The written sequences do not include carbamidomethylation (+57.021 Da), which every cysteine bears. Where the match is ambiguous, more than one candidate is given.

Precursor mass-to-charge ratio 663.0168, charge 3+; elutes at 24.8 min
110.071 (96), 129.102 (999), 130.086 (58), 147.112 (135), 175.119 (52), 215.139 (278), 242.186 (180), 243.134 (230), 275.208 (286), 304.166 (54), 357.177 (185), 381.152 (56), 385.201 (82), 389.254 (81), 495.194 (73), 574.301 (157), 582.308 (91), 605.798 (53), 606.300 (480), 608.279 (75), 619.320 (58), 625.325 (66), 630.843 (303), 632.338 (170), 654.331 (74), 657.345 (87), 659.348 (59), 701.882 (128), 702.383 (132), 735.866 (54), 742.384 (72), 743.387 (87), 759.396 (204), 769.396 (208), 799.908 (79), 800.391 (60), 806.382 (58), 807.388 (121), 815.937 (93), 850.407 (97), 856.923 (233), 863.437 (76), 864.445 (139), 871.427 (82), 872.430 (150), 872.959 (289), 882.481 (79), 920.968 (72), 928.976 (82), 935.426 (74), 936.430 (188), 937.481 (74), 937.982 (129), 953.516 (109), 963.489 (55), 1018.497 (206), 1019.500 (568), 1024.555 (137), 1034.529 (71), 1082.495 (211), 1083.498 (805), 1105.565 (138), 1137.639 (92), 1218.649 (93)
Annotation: 147.112 is y1 | 275.208 is y2 | 632.338 is y5 | 769.396 is y6 | 385.201 is y6 2+ | 882.481 is y7 | 953.516 is y8 | 1024.555 is y9 | 1137.639 is y10 | 701.882 is y12 2+ | 759.396 is y13 2+ | 815.937 is y14 2+ | 872.959 is y15 2+ | 582.308 is y15 3+ | 937.481 is y16 2+ | 625.325 is y16 3+ | 243.134 is b2 | 357.177 is b3 | 850.407 is b7 | 963.489 is b8 | 1034.529 is b9 | 1105.565 is b10 | 1218.649 is b11 | 856.923 is b15 2+ | 920.968 is b16 2+ | 129.102 is y1-H2O | 130.086 is y1-NH3 | 864.445 is y15-NH3 2+ | 928.976 is y16-NH3 2+ | 215.139 is a2 | 657.345 is parent-NH3 3+ | 381.152 is DHQ internal | 495.194 is HNQD internal | 110.071 is imm(H) | 702.383 is y12 2+ isotope | 937.982 is y16 2+ isotope
Putative peptide: LENIDHQIAALHNQDKK
Confidence: 0.99
Mods: none; Monoisotopic mass: 1986.0283 Da; Intensity explained: 55%; Bonds covered: 13 of 16; Observed mass: 1986.029 Da
Likely co-fragmented peptide: IKFEM(+15.99)EQNLR, charge 2, m/z 662.34; its peaks: 175.119 is y1 | 242.186 is b2 | 389.254 is b3 | 659.348 is y5 | 806.382 is y6 | 935.426 is y7 | 1082.495 is y8

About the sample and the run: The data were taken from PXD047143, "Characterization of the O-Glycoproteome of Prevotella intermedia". The analysed material came from Prevotella intermedia ATCC 25611 = DSM 20706. Cells lysed and fractionated; SDS-PAGE into 12 gel segments, in-gel trypsin digestion; Dionex UHPLC with Orbitrap Fusion Lumos, FAIMS, HCD/CID/ETD/EThcD. Experimental condition: strain: ATCC 25611. Peptides were produced with trypsin as the protease. Measured on Orbitrap Fusion Lumos.